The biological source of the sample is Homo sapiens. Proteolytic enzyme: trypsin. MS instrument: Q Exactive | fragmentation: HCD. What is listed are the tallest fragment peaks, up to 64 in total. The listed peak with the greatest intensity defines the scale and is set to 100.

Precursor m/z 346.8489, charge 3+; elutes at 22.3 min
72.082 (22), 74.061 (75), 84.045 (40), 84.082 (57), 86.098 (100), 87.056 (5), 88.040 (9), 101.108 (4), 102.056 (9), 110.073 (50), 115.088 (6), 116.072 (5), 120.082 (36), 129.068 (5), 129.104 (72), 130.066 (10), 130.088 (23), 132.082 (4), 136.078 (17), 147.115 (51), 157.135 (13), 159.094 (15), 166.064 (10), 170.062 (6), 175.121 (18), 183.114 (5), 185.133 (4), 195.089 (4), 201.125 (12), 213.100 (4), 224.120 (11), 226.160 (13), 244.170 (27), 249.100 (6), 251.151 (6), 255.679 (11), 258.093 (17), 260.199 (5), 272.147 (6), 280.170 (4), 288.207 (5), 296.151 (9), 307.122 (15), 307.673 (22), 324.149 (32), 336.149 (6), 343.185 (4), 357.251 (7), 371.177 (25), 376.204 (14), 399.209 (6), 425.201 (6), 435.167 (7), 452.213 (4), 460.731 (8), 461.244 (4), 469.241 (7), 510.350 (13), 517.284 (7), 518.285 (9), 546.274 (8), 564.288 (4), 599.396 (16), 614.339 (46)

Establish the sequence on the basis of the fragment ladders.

Precursor m/z = 346.8489, charge = 3+, neutral mass = 1037.525 Da.

y series | from C-terminus | start H2O + H+ (19.018):
y1 147.115: +128.097 = K
y2 244.170: +97.055 = P
y3 357.251: +113.081 = L/I
y4 517.284: +160.033 = C(+57.02)
y5 614.339: +97.055 = P
Final y -> MH+: 424.19 = an open gap

Sequence with mass gaps: <gap 424.19>PC[+57.0215]LPK. Mass does not tell L from I, so L stands for either.

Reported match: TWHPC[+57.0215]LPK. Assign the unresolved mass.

TWH accounts for the 424.19 gap (calc. 424.186).
The peptide's calculated mass is 1037.512 Da.

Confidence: 99%
Peak labels:
m/z 147.115: y1 +K
m/z 74.061: y1^2
m/z 244.170: y2 +P
m/z 357.251: y3 +L
m/z 517.284: y4 +C[+57.0215]
m/z 614.339: y5 +P
m/z 307.673: y5^2
m/z 376.204: y6^2 +H
m/z 469.241: y7^2 +W
m/z 425.201: b3 +TWH
m/z 213.100: b3^2
m/z 129.104: y1-18
m/z 130.088: y1-17
m/z 460.731: y7-17^2
m/z 258.093: int. PC[+57.0215]
m/z 324.149: int. WH
m/z 371.177: int. PC[+57.0215]L
m/z 84.082: imm K-17
m/z 86.098: imm L/I
m/z 101.108: imm K
m/z 110.073: imm H
m/z 159.094: imm W